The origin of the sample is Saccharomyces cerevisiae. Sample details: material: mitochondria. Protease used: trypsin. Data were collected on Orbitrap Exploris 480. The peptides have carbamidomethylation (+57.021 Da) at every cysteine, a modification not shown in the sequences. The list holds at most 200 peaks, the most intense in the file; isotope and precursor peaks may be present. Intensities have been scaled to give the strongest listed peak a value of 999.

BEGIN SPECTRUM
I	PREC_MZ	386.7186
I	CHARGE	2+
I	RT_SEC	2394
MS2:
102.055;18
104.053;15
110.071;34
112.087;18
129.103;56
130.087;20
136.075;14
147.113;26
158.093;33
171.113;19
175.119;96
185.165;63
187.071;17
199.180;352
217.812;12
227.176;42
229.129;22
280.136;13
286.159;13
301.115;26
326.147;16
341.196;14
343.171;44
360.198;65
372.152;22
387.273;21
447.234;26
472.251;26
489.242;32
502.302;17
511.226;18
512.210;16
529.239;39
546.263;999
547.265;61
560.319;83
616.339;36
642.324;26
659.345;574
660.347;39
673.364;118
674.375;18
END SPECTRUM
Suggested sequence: ILGENAR
Est. probability: 99%
Next best: none
Mods: none
Chemical formula: C32H57N11O11
Monoisotopic mass: 771.4239 Da
Mass error: -1.6 ppm
Share of listed intensity explained: 79%
Bond coverage: 5 of 6
Interpreted peaks: 102.055 [immonium E], 112.087 [immonium R-17], 158.093 [y1-17], 171.113 [LG internal], 175.119 [y1], 187.071 [GE internal], 199.180 [a2], 227.176 [b2], 229.129 [y2-17], 301.115 [GEN internal], 343.171 [y3-17], 360.198 [y3], 372.152 [GENA internal], 489.242 [y4], 529.239 [y5-17], 546.263 [y5], 547.265 [y5 M+1], 642.324 [y6-17], 659.345 [y6], 660.347 [y6 M+1]